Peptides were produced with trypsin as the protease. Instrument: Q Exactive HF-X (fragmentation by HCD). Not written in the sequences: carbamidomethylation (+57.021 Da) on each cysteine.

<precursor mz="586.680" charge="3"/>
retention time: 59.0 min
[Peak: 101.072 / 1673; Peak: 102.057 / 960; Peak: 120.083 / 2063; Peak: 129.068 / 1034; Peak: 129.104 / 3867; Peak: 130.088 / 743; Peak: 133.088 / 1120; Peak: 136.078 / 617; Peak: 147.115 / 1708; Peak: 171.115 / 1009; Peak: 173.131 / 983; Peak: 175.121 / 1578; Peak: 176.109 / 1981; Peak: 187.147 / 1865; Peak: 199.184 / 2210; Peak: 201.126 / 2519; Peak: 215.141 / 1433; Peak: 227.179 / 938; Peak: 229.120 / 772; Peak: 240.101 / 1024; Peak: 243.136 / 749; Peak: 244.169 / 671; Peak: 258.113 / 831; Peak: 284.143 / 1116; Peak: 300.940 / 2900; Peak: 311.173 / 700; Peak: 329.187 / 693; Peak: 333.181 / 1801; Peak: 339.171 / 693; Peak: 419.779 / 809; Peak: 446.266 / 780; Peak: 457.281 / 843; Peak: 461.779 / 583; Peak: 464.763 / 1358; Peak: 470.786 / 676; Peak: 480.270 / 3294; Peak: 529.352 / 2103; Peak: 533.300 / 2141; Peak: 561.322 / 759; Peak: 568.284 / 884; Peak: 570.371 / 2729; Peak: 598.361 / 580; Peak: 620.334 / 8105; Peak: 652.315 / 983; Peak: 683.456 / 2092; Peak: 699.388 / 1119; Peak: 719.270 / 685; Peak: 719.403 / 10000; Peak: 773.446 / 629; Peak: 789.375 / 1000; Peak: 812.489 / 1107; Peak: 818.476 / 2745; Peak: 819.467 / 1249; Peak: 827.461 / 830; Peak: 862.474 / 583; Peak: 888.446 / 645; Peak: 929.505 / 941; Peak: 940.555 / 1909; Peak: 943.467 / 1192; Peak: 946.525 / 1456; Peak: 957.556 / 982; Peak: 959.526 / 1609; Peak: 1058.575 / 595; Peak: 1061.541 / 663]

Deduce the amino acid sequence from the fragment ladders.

The precursor at m/z 586.680 with charge 3+ has a neutral mass of 1757.018 Da.

y series, C-terminal end first, starting from the mass of water plus a proton (19.018):
y1 147.115: +128.097 = K
y? 333.181: +186.066 = a gap that could be W, or A + D, or E + G
y? 446.266: +113.085 = L/I
y? 533.300: +87.034 = S
y? 620.334: +87.034 = S
y? 719.403: +99.069 = V
y? 818.476: +99.073 = V
y? 946.525: +128.049 = Q
Gap between the last y ion and the whole peptide (MH+): 811.50 = a gap (residues unknown)

Take a proton (1.007) as the start and read the b series from the N-terminus:
b? 457.281: +456.274 = a gap (residues unknown)
b? 570.371: +113.090 = L/I
b? 683.456: +113.085 = L/I
b? 812.489: +129.033 = E
b? 940.555: +128.066 = Q

These singly charged ions give only part of the sequence: (456.274 Da)LLEQVVSSL(186.066 Da)K. L stands for leucine or isoleucine, which have the same mass.

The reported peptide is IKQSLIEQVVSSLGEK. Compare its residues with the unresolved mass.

456.274 = IKQS (calculated 456.270)
186.066 = GE (calculated 186.064)
Peptide mass: 1756.993 Da (calculated).

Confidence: confident
Peaks accounted for: y7 719.403, y6 620.334, y1-H2O 129.104, y8 818.476, b5 570.371, internal-SL 201.126, internal-LI-CO 199.184, y5 533.300, b6 683.456, b8 940.555, y3 333.181, y1 147.115, imm. Q 101.072, y9 946.525, internal-IE-CO 215.141, y9-H2O(2+) 464.763, b7 812.489, internal-EQ-H2O 240.101, internal-LG 171.115, internal-SL-CO 173.131, imm. E 102.057, y9-NH3 929.505, internal-LI 227.179, b4 457.281, internal-EQ 258.113, y4 446.266, internal-IE 243.136, y1-NH3 130.088, internal-QSL-H2O 311.173, internal-QSL 329.187, b8(2+) 470.786, b8-H2O(2+) 461.779